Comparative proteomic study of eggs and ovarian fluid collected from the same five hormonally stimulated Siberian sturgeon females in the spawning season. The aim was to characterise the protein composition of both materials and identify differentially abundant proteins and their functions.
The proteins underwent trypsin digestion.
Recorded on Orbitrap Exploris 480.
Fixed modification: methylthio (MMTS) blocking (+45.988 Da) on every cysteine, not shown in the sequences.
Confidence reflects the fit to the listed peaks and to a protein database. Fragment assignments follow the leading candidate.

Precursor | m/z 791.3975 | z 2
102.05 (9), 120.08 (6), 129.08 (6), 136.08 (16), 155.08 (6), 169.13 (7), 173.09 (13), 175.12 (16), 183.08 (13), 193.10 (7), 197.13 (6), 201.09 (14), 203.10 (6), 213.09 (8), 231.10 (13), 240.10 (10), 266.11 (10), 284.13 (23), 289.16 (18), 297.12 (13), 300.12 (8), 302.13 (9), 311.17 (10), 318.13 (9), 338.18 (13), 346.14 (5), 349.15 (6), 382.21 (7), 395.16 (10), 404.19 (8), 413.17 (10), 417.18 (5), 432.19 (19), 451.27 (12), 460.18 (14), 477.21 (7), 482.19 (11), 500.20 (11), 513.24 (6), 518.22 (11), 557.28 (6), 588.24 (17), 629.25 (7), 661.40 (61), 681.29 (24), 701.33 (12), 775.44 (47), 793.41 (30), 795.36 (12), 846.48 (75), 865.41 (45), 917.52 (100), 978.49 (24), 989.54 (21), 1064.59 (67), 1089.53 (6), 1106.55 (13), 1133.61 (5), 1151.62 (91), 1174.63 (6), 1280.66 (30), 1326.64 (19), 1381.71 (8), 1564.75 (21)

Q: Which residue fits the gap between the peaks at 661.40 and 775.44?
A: Gap: 114.04 | Match: asparagine (N) | Residue mass: 114.04

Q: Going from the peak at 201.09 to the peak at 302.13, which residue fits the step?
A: It works out to 101.04, which fits threonine (T) (residue mass 101.05).

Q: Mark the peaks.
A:
y1+	175.12
y2+	338.18
y3+	451.27
y5+	661.40
y6+	775.44
y7+	846.48
y8+	917.52
y9+	1064.59
y10+	1151.62
y11+	1280.66
y12+	1381.71
b2+	201.09
b3+	302.13
y10-H2O+	1133.61
b3-H2O+	284.13
b4-H2O+	413.17
b5-H2O+	500.20
a1+	102.05
a2+	173.09
int. TE-CO	203.10
int. TE-H2O	213.09
int. TE	231.10
int. TES-H2O	300.12
int. TES	318.13
immonium F	120.08
immonium Y	136.08

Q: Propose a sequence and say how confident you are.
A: EATESFAANPILYR [high]

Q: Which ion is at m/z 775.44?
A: m/z 775.44 is y6+: the last 6 residues (NPILYR), charge 1+.

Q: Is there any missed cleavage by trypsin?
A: No site was missed.

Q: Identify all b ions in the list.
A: b2 and b3.

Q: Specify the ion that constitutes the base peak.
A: m/z 917.52 is identified as y8+, representing the last 8 residues (AANPILYR), charge 1+.